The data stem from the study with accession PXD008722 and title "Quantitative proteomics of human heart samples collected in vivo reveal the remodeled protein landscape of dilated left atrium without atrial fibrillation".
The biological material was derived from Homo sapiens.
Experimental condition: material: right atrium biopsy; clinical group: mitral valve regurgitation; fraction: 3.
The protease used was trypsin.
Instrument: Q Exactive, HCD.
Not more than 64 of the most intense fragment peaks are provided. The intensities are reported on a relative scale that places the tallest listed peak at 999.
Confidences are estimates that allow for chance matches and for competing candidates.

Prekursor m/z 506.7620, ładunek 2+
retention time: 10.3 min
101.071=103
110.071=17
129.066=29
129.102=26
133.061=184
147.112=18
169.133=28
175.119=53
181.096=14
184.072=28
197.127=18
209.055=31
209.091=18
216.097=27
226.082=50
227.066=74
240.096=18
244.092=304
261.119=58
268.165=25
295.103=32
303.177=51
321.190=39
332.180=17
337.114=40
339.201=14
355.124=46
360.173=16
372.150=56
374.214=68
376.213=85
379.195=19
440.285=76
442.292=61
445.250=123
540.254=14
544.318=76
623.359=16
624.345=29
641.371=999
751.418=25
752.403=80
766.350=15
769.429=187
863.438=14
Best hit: DQQPVAAGAR (0.99)
Elemental formula: C41H69N15O15; Mass error: -0.3 ppm; Intensity explained: 75%; Bond coverage: 7 of 9; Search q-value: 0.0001; Protein's organism: Homo sapiens; Neutral mass: 1011.509 Da; Residues whose order the peaks leave open: D1-Q2, G8-A9
Fragment annotation:
101.071=103 imm. Q
110.071=17 unassigned
129.066=29 int. AG
129.102=26 unassigned
133.061=184 unassigned
147.112=18 unassigned
169.133=28 int. PV-CO
175.119=53 y1
181.096=14 unassigned
184.072=28 unassigned
197.127=18 int. PV
209.055=31 unassigned
209.091=18 unassigned
216.097=27 a2
226.082=50 b2-H2O
227.066=74 b2-NH3
240.096=18 unassigned
244.092=304 b2
261.119=58 unassigned
268.165=25 int. PVA
295.103=32 unassigned
303.177=51 y3
321.190=39 y7 2+
332.180=17 unassigned
337.114=40 unassigned
339.201=14 int. PVAA
355.124=46 b3-NH3
360.173=16 unassigned
372.150=56 b3
374.214=68 y4
376.213=85 unassigned
379.195=19 unassigned
440.285=76 unassigned
442.292=61 unassigned
445.250=123 y5
540.254=14 unassigned
544.318=76 y6
623.359=16 unassigned
624.345=29 y7-NH3
641.371=999 y7
751.418=25 unassigned
752.403=80 y8-NH3
766.350=15 unassigned
769.429=187 y8
863.438=14 unassigned